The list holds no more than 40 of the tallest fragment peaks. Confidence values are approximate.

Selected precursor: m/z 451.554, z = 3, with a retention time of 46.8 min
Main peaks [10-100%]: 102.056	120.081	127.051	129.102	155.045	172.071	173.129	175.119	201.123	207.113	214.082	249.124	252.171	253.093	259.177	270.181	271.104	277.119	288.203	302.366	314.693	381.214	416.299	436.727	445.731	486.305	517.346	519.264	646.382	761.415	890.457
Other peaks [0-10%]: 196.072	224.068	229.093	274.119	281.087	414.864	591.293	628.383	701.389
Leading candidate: GNGSFEDETKIR
Posterior probability: 99%
Chemical formula: C56H89N17O22 | Theoretical neutral mass: 1351.6368 Da | Explained intensity: 69% | Bond coverage: 10 of 11 | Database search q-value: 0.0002 | From protein: Dihydrolipoyl dehydrogenase, mitochondrial (LPD1, P09624) | Taxon: Saccharomyces cerevisiae | Precursor neutral mass: 1351.640 Da
Assigned peaks:
175.12  y1
288.20  y2
416.30  y3
517.35  y4
259.18  y4^2
646.38  y5
761.42  y6
381.21  y6^2
890.46  y7
445.73  y7^2
519.26  y8^2
591.29  y10^2
172.07  b2
229.09  b3
628.38  y5-H2O
314.69  y5-H2O^2
436.73  y7-H2O^2
155.05  b2-NH3
249.12  int(FE-CO)
277.12  int(FE)
102.06  imm E
120.08  imm F

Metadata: The sample analysed here came from Saccharomyces cerevisiae. Complexome profiling of yeast mitochondria: digitonin-solubilised mitochondrial protein assemblies were separated by blue native gel electrophoresis, the gel lane was cryo-sliced into 0.3 mm slices and each slice was analysed by quantitative LC-MS to build abundance-mass profiles for the mitochondrial proteome. The profiles were used to find assemblies and quality-control factors at the protein import gate. Sample details: material: isolated mitochondria; extract: digitonin-solubilised protein complexes, blue native gel slice; fraction: gel slice 113. Proteolytic enzyme: trypsin. For these measurements the instrument was Orbitrap Exploris 480.